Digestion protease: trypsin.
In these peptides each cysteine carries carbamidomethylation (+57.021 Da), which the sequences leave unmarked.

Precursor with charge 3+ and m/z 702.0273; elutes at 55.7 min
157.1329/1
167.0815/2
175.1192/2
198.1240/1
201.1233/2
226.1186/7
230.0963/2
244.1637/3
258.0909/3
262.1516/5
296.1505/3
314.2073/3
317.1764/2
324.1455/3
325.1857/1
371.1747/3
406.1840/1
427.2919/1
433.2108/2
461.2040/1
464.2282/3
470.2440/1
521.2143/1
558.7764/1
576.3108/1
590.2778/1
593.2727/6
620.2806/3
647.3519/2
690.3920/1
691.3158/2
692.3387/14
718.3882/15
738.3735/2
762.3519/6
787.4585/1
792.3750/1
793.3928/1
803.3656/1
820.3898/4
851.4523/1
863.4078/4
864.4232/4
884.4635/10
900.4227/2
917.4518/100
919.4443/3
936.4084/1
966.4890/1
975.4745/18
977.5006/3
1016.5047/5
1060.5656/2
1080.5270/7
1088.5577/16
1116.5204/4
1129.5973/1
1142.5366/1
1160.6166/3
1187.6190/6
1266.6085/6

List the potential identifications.
* KLGANYAPCIVPQVEAMSR: 99%

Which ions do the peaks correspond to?
y1	175.1192
int(PQ-CO)	198.1240
int(PQ)	226.1186
int(PC-CO)	230.0963
int(PC)	258.0909
y2	262.1516
int(VPQ)	325.1857
int(PCI)	371.1747
y4	464.2282
int(PCIV)	470.2440
y5	593.2727
b6	647.3519
a7	690.3920
y6	692.3387
b7	718.3882
y7-NH3	803.3656
y7	820.3898
y8-NH3	900.4227
y8	917.4518
b9	975.4745
a10	1060.5656
b10	1088.5577
y10	1129.5973
b11	1187.6190
Another precursor seems to contribute: LATTLVHLSDYQAAVDCAR (3+, m/z 702.02): y3 406.1840, y4 521.2143, y5 620.2806, y6 691.3158, y7 762.3519